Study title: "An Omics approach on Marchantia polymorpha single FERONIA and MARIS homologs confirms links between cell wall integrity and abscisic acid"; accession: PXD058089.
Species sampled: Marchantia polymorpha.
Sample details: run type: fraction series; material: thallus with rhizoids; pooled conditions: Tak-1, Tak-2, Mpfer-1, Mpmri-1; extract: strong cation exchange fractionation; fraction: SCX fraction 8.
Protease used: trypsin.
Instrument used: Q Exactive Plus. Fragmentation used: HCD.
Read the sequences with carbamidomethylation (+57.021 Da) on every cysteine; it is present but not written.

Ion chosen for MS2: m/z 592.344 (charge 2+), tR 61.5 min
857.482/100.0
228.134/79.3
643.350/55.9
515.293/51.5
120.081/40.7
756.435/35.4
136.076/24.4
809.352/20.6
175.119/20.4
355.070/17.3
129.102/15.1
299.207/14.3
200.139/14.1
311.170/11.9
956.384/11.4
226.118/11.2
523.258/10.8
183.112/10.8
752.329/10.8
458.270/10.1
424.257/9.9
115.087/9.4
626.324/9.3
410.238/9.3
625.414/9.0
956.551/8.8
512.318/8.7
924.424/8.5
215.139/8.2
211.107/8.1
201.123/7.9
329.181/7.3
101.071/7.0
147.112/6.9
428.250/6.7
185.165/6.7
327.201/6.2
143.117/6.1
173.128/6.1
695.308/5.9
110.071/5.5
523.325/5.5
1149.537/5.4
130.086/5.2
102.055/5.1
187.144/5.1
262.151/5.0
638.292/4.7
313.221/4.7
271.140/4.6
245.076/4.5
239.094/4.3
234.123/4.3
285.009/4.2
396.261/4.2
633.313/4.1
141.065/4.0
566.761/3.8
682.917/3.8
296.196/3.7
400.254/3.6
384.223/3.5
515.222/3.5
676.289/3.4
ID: GGLVTIQGPVSR (confidence 0.99)
Modifications: none
Share of listed intensity explained: 58%
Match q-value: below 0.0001
Assignments: 857.482 y8 | 228.134 b3 | 643.350 y6 | 515.293 y5 | 756.435 y7 | 175.119 y1 | 299.207 a4 | 200.139 a3 | 183.112 internal-VT-H2O | 458.270 y4 | 626.324 y6-NH3 | 410.238 b5-H2O | 956.551 y9 | 215.139 internal-TI | 201.123 internal-VT | 101.071 imm. Q | 428.250 b5 | 327.201 b4 | 173.128 internal-VT-CO | 523.325 b6-H2O | 187.144 internal-TI-CO | 262.151 y2 | 400.254 a5